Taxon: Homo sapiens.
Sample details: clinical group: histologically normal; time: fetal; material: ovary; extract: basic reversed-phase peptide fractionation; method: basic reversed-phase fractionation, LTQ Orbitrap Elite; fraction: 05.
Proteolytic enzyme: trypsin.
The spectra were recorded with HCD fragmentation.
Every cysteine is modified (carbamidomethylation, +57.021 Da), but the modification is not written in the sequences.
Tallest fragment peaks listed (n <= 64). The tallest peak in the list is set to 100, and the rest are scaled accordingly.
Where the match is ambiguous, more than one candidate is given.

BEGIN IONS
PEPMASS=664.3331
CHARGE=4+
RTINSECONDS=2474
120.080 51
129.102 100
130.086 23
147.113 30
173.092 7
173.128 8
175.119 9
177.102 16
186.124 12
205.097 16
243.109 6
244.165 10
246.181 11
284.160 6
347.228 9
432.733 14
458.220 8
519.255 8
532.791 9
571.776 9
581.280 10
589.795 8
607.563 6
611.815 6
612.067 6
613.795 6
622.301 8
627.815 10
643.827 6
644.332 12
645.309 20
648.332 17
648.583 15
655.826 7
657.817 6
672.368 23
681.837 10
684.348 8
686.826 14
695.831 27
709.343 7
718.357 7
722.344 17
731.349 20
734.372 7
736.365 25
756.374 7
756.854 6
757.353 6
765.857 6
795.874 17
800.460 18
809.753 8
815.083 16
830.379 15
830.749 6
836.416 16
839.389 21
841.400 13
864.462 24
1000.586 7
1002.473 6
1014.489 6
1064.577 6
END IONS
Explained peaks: 120.08 is imm(F); 129.10 is y1-H2O; 130.09 is y1-NH3; 147.11 is y1; 173.09 is int TA; 177.10 is a2; 186.12 is int GK; 205.10 is b2; 243.11 is int NQ; 246.18 is y2; 347.23 is y3; 432.73 is y7²⁺; 519.26 is b5; 532.79 is y9²⁺; 581.28 is b10²⁺; 645.31 is b11²⁺; 648.33 is precursor-CH4SO⁴⁺; 648.58 is precursor-CH4SO⁴⁺ iso1; 672.37 is y6-CH4SO; 686.83 is b12-H2O²⁺; 695.83 is b12²⁺; 718.36 is y6-H2O; 722.34 is b13-H2O²⁺; 731.35 is b13²⁺; 736.37 is y6; 795.87 is b14²⁺; 800.46 is y7-CH4SO; 830.38 is b15-H2O²⁺; 836.42 is y22³⁺; 839.39 is b15²⁺; 864.46 is y7; 1014.49 is b9-H2O; 1064.58 is y9
ID: FGGKELRDEEQTAESIKNQM[Oxidation]TVK
Confidence in the match: very high, 99%
Mods: oxidation on M20 | Monoisotopic mass: 2653.3017 Da | Precursor error: +0.6 ppm | Intensity explained: 72% | Protein: DNA replication licensing factor MCM6 (MCM6, Q14566) | Observed mass: 2653.303 Da | Residues whose order the peaks leave open: G3-E5, L6-E10, N18-M20